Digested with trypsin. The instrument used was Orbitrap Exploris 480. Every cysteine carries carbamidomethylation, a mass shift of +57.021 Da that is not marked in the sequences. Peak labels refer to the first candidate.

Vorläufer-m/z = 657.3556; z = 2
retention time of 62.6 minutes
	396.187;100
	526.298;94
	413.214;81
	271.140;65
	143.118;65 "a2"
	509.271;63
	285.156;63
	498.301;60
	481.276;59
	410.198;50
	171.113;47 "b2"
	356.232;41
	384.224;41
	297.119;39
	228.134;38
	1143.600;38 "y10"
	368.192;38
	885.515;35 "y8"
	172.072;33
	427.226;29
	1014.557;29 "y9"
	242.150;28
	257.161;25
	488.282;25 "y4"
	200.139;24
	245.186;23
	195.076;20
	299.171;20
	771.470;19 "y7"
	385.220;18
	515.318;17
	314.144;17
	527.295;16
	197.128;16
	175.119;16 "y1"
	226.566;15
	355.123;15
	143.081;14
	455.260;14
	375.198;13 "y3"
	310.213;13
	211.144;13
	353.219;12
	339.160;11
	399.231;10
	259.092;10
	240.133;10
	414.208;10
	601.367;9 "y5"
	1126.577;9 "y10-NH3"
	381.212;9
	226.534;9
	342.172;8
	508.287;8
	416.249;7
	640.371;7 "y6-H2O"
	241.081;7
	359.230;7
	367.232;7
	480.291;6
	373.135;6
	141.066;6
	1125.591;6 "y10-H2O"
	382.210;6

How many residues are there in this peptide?
12 amino acid residues.

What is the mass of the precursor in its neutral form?
Result 1312.697 Da; calc: (m/z − 1.00728) × 2.

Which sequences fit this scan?
AVEENLGILAER, 0.99

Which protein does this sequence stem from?
S-layer protein (Ferpe_1923, H9UEM9), residues 347 to 358.

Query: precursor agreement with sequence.
The theoretical m/z is 657.3566, which gives an error of -1.5 ppm.

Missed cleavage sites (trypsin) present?
Count: 0.

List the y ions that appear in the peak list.
y1, y3, y4, y5, y7, y8, y9 and y10.